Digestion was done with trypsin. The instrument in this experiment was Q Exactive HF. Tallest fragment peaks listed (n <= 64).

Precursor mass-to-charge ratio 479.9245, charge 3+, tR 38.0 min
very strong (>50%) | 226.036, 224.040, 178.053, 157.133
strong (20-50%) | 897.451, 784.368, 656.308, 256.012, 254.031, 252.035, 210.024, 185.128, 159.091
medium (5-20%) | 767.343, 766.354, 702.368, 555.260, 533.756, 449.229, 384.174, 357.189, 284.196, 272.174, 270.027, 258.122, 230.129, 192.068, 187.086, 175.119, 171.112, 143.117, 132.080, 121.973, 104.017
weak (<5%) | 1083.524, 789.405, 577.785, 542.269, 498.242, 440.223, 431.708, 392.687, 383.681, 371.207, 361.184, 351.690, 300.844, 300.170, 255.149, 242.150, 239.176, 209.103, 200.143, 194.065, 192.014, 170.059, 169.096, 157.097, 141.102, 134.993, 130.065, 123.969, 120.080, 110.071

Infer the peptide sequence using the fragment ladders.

A precursor at m/z 479.9245 with charge 3+ means a neutral mass of 1436.752 Da.

y series, C-terminal residue first, counted from water plus a proton (19.018):
y1 175.119: +156.101 = R
y(n) 361.184: +186.065 = a gap consistent with W, or A + D, or E + G
y(n) 498.242: +137.058 = H
y(n) 555.260: +57.018 = G
y(n) 656.308: +101.048 = T
y(n) 784.368: +128.060 = Q
y(n) 897.451: +113.083 = L/I
y(n) 1083.524: +186.073 = W
From the final y ion to the full peptide (MH+): 354.23 = residues not identified by this step

The b ions, taken from the N-terminus, build up from a proton (1.007):
b2 185.128: +184.121 = a gap consistent with A + L/I
b3 284.196: +99.068 = V

Joining the ladders at b 284.196 and y 1083.524: 71.05 = A

The steps fix [184.121 Da]VAWLQTGH[186.065 Da]R, where a mass stands for residues that they leave open. Read L as L or I.

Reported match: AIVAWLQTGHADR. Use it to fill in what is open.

AI weighs 184.121, for the gap of 184.121.
AD weighs 186.064, for the gap of 186.065.
Calculated mass 1436.752 Da; observed 1436.752 Da.

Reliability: 0.99
Fragment annotation: 157.133 = a2, 159.091 = immonium W, 185.128 = b2, 784.368 = y7, 656.308 = y6, 897.451 = y8, 175.119 = y1, 555.260 = y5, 384.174 = y7-17^2+, 767.343 = y7-17, 357.189 = internal-VAW, 449.229 = y8^2+, 533.756 = y9-17^2+, 284.196 = b3, 766.354 = y7-18, 361.184 = y3, 1083.524 = y9, 383.681 = y7-18^2+, 542.269 = y9^2+, 110.071 = immonium H, 577.785 = y10^2+, 498.242 = y4, 392.687 = y7^2+, 440.223 = y8-18^2+, 371.207 = internal-AWL